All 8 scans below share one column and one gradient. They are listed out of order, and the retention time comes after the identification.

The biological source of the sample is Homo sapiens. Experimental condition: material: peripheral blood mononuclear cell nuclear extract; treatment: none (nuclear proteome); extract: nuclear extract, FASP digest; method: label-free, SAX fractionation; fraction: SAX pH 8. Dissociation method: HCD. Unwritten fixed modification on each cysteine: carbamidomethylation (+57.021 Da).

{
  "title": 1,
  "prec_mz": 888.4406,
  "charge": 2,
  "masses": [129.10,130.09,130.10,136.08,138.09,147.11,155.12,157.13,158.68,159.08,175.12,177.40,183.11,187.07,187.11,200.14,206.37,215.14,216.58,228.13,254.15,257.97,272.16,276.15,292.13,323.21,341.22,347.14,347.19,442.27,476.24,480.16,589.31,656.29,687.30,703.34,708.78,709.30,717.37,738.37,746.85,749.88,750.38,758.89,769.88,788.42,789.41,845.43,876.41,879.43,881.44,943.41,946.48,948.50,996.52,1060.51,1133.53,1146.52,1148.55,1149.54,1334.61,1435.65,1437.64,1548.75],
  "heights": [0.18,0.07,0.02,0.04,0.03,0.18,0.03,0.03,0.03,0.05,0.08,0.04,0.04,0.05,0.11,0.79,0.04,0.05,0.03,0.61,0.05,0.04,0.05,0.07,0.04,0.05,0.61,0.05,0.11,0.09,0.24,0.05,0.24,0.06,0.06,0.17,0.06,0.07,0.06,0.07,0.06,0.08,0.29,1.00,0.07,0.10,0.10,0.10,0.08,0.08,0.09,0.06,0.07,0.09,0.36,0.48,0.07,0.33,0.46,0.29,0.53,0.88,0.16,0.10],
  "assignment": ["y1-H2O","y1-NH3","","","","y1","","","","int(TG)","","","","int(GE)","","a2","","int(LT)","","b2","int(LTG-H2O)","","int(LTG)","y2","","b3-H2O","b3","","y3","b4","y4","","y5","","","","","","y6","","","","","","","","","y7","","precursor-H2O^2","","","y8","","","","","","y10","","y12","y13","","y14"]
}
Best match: NLLTGESDTQQIEAEK
Match probability: 99%
Competing matches: nothing close
Eluted at 123.7 min

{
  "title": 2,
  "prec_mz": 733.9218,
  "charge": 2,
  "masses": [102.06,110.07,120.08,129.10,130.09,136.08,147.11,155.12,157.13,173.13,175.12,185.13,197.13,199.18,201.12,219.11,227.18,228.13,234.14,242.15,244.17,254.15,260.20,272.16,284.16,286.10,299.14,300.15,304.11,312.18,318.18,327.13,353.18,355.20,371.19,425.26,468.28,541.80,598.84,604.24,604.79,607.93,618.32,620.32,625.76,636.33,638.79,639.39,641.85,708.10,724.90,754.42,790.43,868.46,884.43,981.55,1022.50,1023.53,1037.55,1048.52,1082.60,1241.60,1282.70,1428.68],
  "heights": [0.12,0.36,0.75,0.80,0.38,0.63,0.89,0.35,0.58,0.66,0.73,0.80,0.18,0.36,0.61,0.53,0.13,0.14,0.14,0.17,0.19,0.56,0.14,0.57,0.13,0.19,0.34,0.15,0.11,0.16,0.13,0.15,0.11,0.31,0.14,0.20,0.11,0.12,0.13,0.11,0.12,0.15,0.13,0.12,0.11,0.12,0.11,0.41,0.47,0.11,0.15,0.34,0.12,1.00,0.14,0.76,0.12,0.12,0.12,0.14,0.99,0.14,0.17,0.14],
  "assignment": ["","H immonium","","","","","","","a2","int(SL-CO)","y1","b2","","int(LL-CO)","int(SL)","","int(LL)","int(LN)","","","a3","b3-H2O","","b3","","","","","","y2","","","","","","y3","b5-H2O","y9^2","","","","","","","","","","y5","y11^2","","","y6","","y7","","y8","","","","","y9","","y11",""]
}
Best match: IASLTLNDTLLHR
Match probability: 99%
Competing matches: nothing close
Eluted at 186.9 min

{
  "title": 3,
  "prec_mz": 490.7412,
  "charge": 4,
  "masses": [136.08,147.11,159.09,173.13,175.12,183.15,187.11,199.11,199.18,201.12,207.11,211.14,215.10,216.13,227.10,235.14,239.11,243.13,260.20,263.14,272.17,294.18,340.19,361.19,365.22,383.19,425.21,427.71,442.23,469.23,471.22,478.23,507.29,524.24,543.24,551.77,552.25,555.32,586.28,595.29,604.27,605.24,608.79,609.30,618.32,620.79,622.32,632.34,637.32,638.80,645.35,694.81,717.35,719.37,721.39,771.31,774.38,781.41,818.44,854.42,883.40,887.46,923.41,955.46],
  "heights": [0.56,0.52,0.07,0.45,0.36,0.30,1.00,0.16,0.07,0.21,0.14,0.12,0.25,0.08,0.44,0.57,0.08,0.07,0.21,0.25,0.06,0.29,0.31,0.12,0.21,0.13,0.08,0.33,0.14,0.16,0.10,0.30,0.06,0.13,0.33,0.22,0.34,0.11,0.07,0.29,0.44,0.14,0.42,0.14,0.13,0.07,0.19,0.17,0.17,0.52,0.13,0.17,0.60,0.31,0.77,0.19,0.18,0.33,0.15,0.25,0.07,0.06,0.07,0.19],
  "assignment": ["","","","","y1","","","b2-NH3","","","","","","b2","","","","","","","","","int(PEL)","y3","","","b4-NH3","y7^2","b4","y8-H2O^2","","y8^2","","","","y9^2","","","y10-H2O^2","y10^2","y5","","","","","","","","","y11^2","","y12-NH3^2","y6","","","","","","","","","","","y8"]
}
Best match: SKPELESSFTHLDQGER
Match probability: 99%
Competing matches: nothing close
Eluted at 106.4 min

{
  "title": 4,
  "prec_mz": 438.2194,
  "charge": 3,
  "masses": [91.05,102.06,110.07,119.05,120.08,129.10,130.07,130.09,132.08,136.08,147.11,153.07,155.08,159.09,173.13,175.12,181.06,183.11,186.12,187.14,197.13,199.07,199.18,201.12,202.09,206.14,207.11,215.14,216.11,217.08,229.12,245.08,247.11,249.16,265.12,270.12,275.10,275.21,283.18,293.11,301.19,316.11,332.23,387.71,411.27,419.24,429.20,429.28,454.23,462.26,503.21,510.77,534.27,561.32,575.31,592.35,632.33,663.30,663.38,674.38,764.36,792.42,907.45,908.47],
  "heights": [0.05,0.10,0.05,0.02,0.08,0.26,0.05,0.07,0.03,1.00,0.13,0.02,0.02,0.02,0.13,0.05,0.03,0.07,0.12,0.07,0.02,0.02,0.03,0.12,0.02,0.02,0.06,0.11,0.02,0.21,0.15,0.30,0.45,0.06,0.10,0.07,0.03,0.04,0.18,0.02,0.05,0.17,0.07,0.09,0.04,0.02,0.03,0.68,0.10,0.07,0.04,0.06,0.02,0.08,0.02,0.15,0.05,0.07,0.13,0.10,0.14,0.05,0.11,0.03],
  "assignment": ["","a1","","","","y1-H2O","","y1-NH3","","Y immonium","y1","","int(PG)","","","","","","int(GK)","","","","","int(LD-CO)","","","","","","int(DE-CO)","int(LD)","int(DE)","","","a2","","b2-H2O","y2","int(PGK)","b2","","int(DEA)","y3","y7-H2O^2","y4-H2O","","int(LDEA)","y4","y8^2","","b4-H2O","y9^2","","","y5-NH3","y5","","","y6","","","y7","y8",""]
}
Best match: EYLDEAYPGKK
Match probability: 99%
Competing matches: nothing close
Eluted at 68.3 min

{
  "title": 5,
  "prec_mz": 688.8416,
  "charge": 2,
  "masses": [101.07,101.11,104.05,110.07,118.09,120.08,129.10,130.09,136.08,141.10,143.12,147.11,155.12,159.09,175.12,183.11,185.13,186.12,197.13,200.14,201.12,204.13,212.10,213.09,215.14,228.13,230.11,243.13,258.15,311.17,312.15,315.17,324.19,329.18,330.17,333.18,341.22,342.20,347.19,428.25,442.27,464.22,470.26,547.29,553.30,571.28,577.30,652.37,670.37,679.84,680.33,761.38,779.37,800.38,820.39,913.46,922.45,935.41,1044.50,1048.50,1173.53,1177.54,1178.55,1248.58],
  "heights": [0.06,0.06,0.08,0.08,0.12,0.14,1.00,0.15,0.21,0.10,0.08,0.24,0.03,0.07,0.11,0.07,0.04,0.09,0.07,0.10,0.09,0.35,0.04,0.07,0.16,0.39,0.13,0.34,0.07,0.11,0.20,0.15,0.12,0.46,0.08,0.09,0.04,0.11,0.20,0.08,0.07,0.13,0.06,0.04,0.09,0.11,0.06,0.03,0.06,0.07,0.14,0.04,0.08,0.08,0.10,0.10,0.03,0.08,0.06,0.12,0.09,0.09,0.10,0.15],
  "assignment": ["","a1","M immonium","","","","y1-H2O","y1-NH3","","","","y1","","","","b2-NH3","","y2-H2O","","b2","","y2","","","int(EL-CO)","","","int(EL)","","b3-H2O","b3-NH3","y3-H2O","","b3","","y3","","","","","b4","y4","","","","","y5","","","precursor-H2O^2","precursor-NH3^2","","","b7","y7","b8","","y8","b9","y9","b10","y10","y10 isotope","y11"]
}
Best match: KAELDNELMEGK
Match probability: 99%
Competing matches: nothing close
Eluted at 76.8 min

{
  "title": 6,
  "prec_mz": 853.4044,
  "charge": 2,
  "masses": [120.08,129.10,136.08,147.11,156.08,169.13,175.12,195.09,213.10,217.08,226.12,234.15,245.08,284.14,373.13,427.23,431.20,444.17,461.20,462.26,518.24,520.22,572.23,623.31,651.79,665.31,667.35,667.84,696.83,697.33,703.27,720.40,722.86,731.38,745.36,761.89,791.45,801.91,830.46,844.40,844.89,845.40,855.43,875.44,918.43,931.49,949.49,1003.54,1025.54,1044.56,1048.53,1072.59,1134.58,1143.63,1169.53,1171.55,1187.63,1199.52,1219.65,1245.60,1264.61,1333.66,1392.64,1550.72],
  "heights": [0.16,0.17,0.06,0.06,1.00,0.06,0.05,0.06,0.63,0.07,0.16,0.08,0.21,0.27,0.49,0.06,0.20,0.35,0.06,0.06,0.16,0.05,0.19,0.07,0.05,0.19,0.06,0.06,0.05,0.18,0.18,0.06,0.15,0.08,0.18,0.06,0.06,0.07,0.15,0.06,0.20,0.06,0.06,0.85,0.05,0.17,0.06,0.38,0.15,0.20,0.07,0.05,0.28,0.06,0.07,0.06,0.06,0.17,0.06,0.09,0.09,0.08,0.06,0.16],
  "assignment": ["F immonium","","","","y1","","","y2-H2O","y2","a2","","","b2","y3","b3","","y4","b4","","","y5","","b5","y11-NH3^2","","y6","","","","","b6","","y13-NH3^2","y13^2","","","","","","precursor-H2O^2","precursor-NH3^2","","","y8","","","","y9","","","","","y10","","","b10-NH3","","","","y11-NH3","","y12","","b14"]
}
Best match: DEQAQMKPIFSFAGH
Match probability: 99%
Competing matches: nothing close
Eluted at 199.2 min

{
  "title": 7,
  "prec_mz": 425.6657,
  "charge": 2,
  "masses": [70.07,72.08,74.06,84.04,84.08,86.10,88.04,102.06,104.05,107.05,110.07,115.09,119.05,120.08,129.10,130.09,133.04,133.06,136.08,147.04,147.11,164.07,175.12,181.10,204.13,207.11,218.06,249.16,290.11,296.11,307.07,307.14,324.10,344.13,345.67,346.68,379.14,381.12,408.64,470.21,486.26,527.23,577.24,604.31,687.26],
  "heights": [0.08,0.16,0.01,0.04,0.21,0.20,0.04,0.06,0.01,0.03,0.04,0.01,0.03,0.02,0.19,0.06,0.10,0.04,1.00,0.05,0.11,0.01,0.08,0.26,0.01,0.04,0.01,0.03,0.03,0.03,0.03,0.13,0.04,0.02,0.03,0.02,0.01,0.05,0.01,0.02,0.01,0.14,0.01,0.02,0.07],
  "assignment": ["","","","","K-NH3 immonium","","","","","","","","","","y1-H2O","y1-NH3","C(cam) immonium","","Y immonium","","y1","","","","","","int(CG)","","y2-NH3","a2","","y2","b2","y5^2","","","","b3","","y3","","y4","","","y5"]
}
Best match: YCGYCK
Match probability: 99%
Competing matches: nothing close
Eluted at 15.1 min

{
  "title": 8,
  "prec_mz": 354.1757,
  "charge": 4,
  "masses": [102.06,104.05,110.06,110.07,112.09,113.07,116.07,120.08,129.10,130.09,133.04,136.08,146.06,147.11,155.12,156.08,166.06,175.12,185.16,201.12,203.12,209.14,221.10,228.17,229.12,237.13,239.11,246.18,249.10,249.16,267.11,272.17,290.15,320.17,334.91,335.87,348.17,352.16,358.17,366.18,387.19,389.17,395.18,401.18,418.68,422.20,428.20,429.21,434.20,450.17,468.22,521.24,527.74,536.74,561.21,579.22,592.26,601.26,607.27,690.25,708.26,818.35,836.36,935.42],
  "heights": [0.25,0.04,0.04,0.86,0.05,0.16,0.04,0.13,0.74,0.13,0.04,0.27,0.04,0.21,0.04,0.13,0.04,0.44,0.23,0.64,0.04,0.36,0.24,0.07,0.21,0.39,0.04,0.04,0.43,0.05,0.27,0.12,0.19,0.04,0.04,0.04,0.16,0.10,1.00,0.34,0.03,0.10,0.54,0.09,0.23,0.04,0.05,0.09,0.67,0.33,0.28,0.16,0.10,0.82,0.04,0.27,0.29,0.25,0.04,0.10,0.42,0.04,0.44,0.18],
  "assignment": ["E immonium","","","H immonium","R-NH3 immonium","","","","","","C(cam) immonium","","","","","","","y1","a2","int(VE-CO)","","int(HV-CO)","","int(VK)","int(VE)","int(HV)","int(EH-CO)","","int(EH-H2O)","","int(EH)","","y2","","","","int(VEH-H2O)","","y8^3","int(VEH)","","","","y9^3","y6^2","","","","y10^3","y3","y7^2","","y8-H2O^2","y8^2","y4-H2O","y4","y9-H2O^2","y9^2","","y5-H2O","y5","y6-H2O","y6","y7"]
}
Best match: LVEHVKEECDR
Match probability: 99%
Competing matches: nothing close
Eluted at 16.3 min